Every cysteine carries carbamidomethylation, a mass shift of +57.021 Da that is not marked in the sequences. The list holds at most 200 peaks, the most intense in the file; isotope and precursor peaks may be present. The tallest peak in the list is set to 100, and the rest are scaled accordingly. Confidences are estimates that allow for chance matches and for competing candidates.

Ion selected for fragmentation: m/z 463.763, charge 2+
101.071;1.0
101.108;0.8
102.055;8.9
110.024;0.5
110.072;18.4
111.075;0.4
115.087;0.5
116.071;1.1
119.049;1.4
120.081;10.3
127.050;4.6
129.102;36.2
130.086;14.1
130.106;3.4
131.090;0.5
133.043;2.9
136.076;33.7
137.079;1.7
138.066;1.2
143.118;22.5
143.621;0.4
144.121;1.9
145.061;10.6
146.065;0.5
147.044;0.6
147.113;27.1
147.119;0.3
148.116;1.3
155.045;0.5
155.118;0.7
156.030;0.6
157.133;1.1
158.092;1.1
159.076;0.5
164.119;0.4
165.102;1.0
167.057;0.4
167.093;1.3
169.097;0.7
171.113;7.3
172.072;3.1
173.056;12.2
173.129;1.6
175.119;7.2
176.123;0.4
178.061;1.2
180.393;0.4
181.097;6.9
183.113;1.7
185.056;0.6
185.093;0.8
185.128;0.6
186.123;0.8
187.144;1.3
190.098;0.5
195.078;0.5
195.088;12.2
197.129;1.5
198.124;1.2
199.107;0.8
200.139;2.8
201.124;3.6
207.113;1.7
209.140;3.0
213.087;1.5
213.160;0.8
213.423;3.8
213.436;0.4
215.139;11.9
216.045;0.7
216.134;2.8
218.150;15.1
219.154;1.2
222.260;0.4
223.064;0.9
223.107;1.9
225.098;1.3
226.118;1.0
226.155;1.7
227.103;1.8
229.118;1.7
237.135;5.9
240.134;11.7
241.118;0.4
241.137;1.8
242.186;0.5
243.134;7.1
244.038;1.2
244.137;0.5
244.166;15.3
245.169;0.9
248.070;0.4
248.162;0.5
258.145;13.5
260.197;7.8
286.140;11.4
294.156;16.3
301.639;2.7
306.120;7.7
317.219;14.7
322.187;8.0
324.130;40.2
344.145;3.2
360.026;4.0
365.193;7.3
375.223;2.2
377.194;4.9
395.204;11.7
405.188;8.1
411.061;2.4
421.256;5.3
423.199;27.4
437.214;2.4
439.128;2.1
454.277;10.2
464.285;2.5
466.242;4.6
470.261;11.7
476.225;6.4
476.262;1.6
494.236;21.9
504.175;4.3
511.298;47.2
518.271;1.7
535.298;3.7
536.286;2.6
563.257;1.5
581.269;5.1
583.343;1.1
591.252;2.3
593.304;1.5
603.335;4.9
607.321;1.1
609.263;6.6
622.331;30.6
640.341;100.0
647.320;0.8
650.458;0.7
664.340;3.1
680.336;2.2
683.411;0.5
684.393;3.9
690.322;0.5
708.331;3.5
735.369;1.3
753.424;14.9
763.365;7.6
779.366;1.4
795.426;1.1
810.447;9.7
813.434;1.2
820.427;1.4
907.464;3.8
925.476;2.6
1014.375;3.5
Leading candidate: LETIPEPK (65%) or none of these (35%)
Labelled peaks:
mz,ion
101.11,imm(K)
102.06,imm(E)
129.10,y1-H2O
130.09,y1-NH3
130.11,y1-H2O isotope
131.09,y1-NH3 isotope
147.11,y1
148.12,y1 isotope
215.14,a2
226.16,y2-H2O
243.13,b2
244.14,b2 isotope
244.17,y2
245.17,y2 isotope
470.26,y4
583.34,y5
684.39,y6
795.43,y7-H2O
813.43,y7

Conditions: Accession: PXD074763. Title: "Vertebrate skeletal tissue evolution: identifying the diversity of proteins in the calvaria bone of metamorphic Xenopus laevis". Source organism: Xenopus laevis. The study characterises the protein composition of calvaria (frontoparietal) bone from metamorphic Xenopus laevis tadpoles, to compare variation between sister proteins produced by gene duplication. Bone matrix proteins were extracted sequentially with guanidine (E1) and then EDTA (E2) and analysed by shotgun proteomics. Sample details: material: calvaria bone (frontoparietal); time: stage NF60 (metamorphic tadpole). Proteins were subjected to digestion with trypsin. The mass spectrometer was Q Exactive HF-X. Fragments with a clear isotope pattern were recalculated as singly charged ions.